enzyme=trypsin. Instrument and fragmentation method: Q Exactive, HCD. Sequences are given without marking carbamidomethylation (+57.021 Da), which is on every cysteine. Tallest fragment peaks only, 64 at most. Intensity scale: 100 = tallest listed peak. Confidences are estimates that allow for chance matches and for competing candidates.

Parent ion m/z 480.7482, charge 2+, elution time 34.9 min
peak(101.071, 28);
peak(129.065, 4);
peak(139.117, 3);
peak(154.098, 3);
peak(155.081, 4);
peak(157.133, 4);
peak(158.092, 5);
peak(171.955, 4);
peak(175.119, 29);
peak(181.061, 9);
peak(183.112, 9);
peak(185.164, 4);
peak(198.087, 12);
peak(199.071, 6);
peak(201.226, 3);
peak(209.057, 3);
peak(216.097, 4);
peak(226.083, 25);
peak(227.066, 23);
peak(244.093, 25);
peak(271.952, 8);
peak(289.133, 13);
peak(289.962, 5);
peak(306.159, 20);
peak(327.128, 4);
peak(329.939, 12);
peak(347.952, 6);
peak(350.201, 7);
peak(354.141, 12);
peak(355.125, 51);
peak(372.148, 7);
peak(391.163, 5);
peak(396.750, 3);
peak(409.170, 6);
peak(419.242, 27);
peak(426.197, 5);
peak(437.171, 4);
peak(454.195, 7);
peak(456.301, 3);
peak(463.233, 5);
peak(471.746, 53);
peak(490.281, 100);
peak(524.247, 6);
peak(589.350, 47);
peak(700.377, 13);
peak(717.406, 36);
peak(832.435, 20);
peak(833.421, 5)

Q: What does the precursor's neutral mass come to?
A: Result 959.482 Da; calc: (m/z − 1.00728) × 2.

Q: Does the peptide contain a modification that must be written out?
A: Modifications to report: none.

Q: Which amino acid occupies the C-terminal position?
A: R, that is, arginine.

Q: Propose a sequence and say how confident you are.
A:
* QDQVAIMR [99%]

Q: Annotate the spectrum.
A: y1 175.119 | y2 306.159 | y3 419.242 | y4 490.281 | y5 589.350 | y6 717.406 | y7 832.435 | b2 244.093 | b3 372.148 | y1-NH3 158.092 | y2-NH3 289.133 | y6-NH3 700.377 | b2-H2O 226.083 | b2-NH3 227.066 | b3-H2O 354.141 | b3-NH3 355.125 | b4-NH3 454.195 | b5-H2O 524.247 | a1 101.071 | a2 216.097 | p-H2O++ 471.746